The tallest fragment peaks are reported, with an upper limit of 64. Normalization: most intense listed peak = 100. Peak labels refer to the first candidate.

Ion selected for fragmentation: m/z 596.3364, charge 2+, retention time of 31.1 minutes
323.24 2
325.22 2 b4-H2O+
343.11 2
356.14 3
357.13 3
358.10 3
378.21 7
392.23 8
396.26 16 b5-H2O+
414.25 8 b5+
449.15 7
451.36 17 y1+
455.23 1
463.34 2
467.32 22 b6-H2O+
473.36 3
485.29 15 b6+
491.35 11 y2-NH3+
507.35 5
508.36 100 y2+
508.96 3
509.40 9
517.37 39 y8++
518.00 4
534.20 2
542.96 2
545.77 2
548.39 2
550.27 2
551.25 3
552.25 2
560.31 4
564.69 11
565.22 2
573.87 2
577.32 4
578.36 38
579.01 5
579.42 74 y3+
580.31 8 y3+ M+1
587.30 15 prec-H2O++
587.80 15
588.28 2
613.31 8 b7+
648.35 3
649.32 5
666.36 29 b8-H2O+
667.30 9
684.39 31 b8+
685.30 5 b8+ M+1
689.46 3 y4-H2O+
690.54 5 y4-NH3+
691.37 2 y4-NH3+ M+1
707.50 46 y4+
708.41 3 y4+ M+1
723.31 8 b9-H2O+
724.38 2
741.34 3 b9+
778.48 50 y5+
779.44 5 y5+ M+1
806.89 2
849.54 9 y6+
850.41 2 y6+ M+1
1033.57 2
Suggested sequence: TGPSAAQAGK(tmtpro) (0.99)
PTMs: a TMTpro tag on K10 | Chemical formula: C44[13C]7H87N13[15N]2O17 | Explained intensity: 75% | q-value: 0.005 | Source protein: Treacle protein (TCOF1, Q13428) | Location: 919-928 | Taxon: Homo sapiens | Precursor neutral mass: 1190.658 Da | Residues whose order the peaks leave open: T1-G2, P3-S4

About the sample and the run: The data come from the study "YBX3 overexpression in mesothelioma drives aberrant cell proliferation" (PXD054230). This one is from Homo sapiens. Conditions of this sample: material: cultured cells; extract: OOPS interface (RNA-bound proteins); mixed conditions: mesothelioma patient-derived cell lines 7T, 8T, 13T and healthy primary control cells. The digestion used trypsin. Fragmentation by CID; spectra measured on Orbitrap Fusion Lumos. MS2 resolution: low (0.5 m/z tolerance).